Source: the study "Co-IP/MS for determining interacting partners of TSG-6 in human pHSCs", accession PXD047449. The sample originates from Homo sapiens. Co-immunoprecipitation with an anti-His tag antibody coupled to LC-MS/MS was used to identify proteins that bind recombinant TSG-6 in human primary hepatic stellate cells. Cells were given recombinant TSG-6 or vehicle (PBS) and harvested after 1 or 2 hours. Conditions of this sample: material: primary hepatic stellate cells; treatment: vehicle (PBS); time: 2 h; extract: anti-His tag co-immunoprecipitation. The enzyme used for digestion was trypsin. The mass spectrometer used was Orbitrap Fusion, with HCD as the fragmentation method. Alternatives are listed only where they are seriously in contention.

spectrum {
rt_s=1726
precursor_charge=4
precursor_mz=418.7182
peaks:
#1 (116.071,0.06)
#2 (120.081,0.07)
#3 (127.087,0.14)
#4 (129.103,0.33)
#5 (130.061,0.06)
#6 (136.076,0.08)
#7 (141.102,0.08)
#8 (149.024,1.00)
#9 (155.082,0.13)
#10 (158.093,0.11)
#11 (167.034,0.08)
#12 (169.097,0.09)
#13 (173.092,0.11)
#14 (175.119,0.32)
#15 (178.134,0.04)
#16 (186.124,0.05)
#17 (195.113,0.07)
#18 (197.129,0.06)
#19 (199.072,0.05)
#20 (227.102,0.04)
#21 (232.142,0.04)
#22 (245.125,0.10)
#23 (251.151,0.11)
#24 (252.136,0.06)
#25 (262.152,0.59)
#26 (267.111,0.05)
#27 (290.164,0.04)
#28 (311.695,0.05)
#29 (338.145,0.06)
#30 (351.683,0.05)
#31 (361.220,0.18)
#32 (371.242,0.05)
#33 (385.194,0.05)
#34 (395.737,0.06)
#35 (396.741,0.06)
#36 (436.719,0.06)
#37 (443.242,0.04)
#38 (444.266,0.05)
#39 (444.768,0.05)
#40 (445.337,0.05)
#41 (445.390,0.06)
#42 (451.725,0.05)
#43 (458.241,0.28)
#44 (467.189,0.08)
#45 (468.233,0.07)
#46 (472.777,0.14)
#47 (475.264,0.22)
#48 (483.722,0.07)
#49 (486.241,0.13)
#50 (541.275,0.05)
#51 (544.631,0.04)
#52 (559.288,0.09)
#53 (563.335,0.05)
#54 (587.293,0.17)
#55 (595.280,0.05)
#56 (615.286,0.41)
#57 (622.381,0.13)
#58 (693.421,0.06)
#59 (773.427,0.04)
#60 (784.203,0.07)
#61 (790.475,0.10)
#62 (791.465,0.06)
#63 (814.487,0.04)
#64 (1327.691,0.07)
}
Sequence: AEHEKLM[+15.9949]QLTNVSR
Reliability: very high, 99%
Modified residues: oxidation on M7
Elemental formula: C69H118N22O24S
Calculated mass: 1670.8410 Da
Error: +1.6 ppm
Matched intensity: 31%
Precursor neutral mass: 1670.844 Da
Assigned peaks: 175.119 y(1), 262.152 y(2), 361.220 y(3), 475.264 y(4), 338.145 b(3), 467.189 b(4), 595.280 b(5), 158.093 y(1)-NH3, 245.125 y(2)-NH3, 458.241 y(4)-NH3, 559.288 y(5)-NH3, 483.722 b(8)-NH3^2, 173.092 a(2)